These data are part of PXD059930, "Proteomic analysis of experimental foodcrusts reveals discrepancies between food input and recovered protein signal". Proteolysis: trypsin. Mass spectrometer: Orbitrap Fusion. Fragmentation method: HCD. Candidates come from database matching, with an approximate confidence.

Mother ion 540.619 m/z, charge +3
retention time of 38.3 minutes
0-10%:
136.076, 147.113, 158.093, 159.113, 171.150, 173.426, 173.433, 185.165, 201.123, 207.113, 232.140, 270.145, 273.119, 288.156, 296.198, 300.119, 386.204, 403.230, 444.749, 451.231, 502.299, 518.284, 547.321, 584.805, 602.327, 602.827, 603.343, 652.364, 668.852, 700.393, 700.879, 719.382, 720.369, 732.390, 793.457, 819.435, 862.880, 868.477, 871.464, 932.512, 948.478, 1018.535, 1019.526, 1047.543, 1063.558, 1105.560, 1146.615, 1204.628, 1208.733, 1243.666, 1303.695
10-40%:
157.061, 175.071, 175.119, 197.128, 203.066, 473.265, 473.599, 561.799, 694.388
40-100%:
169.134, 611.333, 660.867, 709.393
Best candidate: SDPVVSFRETVLDR
Estimated probability: 0.99
PTMs: none
Formula: C70H114N20O24
Theoretical neutral mass: 1618.8315 Da
Explained intensity: 79%
Bonds covered: 11 of 13
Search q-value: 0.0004
Protein: Elongation factor 2 (O23755)
Position in protein: 558-571
Measured neutral mass: 1618.835 Da
Fragment matches:
ion	m/z
y1-NH3	158.09
internal PV-CO	169.13
a2	175.07
y1	175.12
internal PV	197.13
internal TV	201.12
b2	203.07
y2-NH3	273.12
internal PVV	296.20
b3	300.12
y3-NH3	386.20
y3	403.23
y7++	444.75
y12+++	473.27
y12+++ M+1	473.60
y4	502.30
y8++	518.28
y9++	561.80
y10-H2O++	602.33
y10-H2O++ M+1	602.83
y5	603.34
y10++	611.33
y11++	660.87
y12-H2O++	700.39
y12-NH3++	700.88
y12++	709.39
y6	732.39
y7-NH3	871.46
y8-NH3	1018.54
y9-NH3	1105.56
y10-NH3	1204.63
y11-NH3	1303.70